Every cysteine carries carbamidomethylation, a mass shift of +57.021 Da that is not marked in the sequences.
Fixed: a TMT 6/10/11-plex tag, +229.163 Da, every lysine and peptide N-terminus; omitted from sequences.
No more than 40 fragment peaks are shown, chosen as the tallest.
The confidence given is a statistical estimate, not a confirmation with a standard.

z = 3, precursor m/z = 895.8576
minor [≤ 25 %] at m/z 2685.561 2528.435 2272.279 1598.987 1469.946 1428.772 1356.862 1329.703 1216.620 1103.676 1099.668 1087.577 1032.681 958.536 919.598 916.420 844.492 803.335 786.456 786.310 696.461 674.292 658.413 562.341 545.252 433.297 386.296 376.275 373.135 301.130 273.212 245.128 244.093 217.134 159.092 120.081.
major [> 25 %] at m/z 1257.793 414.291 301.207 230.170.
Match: ALPFWNEEIVPQIKEGK
Certainty: 99%
Other candidates: n/a
Mods: only the fixed ones | Monoisotopic mass: 2684.5510 Da | Explained intensity: 93% | Cleavages seen: 14 of 16 | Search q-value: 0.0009
Marked peaks: 120.081 is imm F; 159.092 is imm W; 217.134 is int. PF-CO; 230.170 is cleaved tag; 244.093 is int. NE; 245.128 is int. PF; 273.212 is a1; 301.130 is int. WN; 301.207 is b1; 373.135 is int. NEE; 376.275 is y1; 386.296 is a2; 414.291 is b2; 433.297 is y2; 545.252 is int. PFWN; 562.341 is y3; 658.413 is b4; 674.292 is int. PFWNE; 696.461 is int. PQIK; 803.335 is int. PFWNEE; 844.492 is b5; 919.598 is y4; 958.536 is b6; 1032.681 is y5; 1087.577 is b7; 1216.620 is b8; 1257.793 is y7; 1329.703 is b9; 1356.862 is y8; 1428.772 is b10; 1469.946 is y9; 1598.987 is y10; 2272.279 is y15; 2685.561 is prec

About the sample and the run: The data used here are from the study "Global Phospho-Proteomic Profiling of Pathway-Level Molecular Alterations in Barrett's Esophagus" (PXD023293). The sample derives from Homo sapiens. Sample conditions: material: esophageal biopsy; multiplexed: Barrett's esophagus, paired adjacent normal and non-Barrett's control biopsies. The proteins underwent trypsin digestion. Data acquired on Q Exactive HF-X. Fragments with a clear isotope pattern were recalculated as singly charged ions.